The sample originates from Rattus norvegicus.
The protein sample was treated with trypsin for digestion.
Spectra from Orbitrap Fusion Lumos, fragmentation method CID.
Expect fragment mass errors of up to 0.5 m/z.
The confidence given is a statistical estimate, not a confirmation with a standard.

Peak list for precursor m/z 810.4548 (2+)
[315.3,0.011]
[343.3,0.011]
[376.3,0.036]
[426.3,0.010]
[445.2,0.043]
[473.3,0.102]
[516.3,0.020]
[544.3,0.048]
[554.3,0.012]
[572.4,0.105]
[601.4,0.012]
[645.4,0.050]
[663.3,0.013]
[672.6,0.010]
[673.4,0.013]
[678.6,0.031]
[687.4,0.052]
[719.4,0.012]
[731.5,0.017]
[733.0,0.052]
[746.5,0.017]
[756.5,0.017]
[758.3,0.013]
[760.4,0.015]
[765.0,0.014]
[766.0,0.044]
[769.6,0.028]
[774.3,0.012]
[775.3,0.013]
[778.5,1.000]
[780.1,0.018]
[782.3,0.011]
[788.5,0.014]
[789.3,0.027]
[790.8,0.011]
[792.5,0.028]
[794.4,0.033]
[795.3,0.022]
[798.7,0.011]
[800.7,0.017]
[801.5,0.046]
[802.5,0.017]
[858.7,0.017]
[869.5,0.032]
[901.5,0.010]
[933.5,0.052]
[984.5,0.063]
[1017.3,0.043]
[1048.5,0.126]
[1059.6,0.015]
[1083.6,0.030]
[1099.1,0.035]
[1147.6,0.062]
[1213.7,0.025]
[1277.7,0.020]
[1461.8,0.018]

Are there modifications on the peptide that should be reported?
Yes; a TMT 6/10/11-plex tag on the N-terminus, oxidation on M2 and a TMT 6/10/11-plex tag on K11.

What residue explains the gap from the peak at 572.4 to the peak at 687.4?
Gap 115.0: aspartate (D), residue mass 115.0.

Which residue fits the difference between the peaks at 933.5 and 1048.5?
Gap 115.0: aspartate (D), residue mass 115.0.

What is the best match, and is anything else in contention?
{"[TMT6plex]-IM[Oxidation]AGTVDDVPK[TMT6plex]": "secure, 99%"}

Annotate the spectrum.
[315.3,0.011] ?
[343.3,0.011] ?
[376.3,0.036] y1
[426.3,0.010] ?
[445.2,0.043] ?
[473.3,0.102] y2
[516.3,0.020] ?
[544.3,0.048] b3-NH3
[554.3,0.012] ?
[572.4,0.105] y3
[601.4,0.012] ?
[645.4,0.050] ?
[663.3,0.013] ?
[672.6,0.010] ?
[673.4,0.013] ?
[678.6,0.031] ?
[687.4,0.052] y4
[719.4,0.012] b5
[731.5,0.017] ?
[733.0,0.052] ?
[746.5,0.017] ?
[756.5,0.017] ?
[758.3,0.013] ?
[760.4,0.015] ?
[765.0,0.014] ?
[766.0,0.044] ?
[769.6,0.028] ?
[774.3,0.012] ?
[775.3,0.013] ?
[778.5,1.000] ?
[780.1,0.018] ?
[782.3,0.011] ?
[788.5,0.014] ?
[789.3,0.027] ?
[790.8,0.011] ?
[792.5,0.028] ?
[794.4,0.033] ?
[795.3,0.022] ?
[798.7,0.011] ?
[800.7,0.017] ?
[801.5,0.046] ?
[802.5,0.017] ?
[858.7,0.017] ?
[869.5,0.032] ?
[901.5,0.010] ?
[933.5,0.052] b7
[984.5,0.063] y7-H2O
[1017.3,0.043] ?
[1048.5,0.126] b8
[1059.6,0.015] ?
[1083.6,0.030] ?
[1099.1,0.035] ?
[1147.6,0.062] b9
[1213.7,0.025] ?
[1277.7,0.020] ?
[1461.8,0.018] ?

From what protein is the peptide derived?
Malectin (Mlec, Q5FVQ4), residues 209 to 219.

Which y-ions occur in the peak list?
y1, y2, y3 and y4.